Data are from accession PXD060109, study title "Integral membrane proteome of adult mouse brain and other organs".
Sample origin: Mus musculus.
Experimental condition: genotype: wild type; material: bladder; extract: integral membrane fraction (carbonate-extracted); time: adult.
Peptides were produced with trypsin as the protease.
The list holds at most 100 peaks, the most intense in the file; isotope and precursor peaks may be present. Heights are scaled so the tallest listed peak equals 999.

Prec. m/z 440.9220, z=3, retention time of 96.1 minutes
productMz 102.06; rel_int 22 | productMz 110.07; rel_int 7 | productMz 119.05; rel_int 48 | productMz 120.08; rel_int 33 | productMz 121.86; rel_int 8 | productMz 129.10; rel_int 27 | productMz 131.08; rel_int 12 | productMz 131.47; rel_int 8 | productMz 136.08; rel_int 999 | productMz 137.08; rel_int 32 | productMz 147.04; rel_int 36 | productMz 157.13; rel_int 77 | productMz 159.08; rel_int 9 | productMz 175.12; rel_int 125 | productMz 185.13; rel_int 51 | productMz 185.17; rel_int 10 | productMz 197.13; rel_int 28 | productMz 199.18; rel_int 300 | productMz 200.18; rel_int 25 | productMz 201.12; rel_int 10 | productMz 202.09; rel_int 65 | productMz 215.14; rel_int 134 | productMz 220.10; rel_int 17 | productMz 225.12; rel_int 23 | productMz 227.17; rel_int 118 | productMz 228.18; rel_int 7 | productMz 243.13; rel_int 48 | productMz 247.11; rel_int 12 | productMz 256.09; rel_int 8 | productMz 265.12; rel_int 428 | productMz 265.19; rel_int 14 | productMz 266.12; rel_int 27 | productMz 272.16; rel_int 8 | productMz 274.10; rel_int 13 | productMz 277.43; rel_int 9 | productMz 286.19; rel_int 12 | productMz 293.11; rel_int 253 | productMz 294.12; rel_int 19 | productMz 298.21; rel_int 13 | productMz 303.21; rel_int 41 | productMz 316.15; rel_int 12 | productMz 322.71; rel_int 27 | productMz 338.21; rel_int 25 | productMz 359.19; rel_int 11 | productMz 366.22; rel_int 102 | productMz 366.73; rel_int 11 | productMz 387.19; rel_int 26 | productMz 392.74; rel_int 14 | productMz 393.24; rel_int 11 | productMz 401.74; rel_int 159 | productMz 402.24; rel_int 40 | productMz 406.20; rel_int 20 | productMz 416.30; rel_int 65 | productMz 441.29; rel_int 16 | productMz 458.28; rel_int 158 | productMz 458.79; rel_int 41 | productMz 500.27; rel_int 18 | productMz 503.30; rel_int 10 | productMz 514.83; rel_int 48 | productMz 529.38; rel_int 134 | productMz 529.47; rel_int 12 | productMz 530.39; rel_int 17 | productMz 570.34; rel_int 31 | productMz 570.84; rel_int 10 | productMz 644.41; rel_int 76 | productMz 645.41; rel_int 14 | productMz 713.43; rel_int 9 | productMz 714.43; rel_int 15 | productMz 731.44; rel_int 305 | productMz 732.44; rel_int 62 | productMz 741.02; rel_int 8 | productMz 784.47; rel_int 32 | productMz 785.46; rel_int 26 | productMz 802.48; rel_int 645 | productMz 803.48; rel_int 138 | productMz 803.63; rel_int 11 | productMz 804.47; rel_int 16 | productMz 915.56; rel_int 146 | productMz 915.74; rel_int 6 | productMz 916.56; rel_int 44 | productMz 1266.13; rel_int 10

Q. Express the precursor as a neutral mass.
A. That works out to 1319.744 Da: (m/z − 1.00728) × 3.

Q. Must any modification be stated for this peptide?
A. None to report.

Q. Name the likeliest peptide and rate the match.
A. YEIIASDLLKR
Est. probability: 99%

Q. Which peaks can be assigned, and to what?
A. 102.06 (imm. E), 131.08 (internal AS-CO), 136.08 (imm. Y), 137.08 (imm. Y 13C), 157.13 (internal IA-CO), 159.08 (internal AS), 175.12 (y1), 185.13 (internal IA), 199.18 (internal II-CO), 200.18 (internal II-CO 13C), 215.14 (internal EI-CO), 225.12 (internal EI-H2O), 227.17 (internal II), 228.18 (internal II 13C), 243.13 (internal EI), 256.09 (internal ASD-H2O), 265.12 (a2), 265.19 (y4^2), 266.12 (a2 13C), 272.16 (internal IAS), 274.10 (internal ASD), 286.19 (y2-NH3), 293.11 (b2), 294.12 (b2 13C), 298.21 (internal IIA), 303.21 (y2), 316.15 (internal SDL), 322.71 (y5^2), 366.22 (y6^2), 366.73 (y6^2 13C), 387.19 (internal IASD), 392.74 (y7-H2O^2), 393.24 (y7-H2O^2 13C), 401.74 (y7^2), 402.24 (y7^2 13C), 406.20 (b3), 416.30 (y3), 458.28 (y8^2), 458.79 (y8^2 13C), 514.83 (y9^2), 529.38 (y4), 530.39 (y4 13C), 570.34 (y10-H2O^2), 570.84 (y10-H2O^2 13C), 644.41 (y5), 645.41 (y5 13C), 713.43 (y6-H2O), 731.44 (y6), 732.44 (y6 13C), 784.47 (y7-H2O), 802.48 (y7), 803.48 (y7 13C), 915.56 (y8), 916.56 (y8 13C)

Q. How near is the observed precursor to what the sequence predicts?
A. That is an error of -0.6 ppm, since the calculated m/z is 440.9222.